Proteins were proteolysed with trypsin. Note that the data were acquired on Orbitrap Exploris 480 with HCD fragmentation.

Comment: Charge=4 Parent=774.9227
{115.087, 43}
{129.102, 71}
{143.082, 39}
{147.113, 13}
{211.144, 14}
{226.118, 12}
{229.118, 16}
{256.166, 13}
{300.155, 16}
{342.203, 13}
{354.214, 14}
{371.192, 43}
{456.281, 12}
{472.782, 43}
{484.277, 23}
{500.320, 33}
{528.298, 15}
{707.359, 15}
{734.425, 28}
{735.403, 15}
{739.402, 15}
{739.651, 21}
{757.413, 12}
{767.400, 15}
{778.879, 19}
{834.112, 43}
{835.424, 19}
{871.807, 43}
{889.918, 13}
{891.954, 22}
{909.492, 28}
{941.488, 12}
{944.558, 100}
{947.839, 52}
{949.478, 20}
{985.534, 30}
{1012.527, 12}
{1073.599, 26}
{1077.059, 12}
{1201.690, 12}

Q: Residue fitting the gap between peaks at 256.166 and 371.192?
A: The gap comes to 115.026. The residue that fits is aspartate (D), residue mass 115.027.

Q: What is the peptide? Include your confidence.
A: AALDLLSLHDERGMPYLKEPLSFPQKK 99%

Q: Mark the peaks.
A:
115.087 → a2
129.102 → y1-H2O
143.082 → b2
147.113 → y1
211.144 → int PL
226.118 → int PQ
229.118 → int LD
256.166 → b3
300.155 → int ALD
342.203 → int LDL
354.214 → int PQK
371.192 → b4
456.281 → a5
472.782 → y8++
484.277 → b5
500.320 → y4
528.298 → y9-H2O++
734.425 → y6
739.402 → y25++++
739.651 → y25++++ iso1
767.400 → y19+++
834.112 → y21+++
871.807 → y22+++
891.954 → b16++
909.492 → y23+++
941.488 → b25+++
944.558 → y8
947.839 → y24+++
985.534 → y25+++
1012.527 → b18++
1073.599 → y9
1077.059 → b19++
1201.690 → y10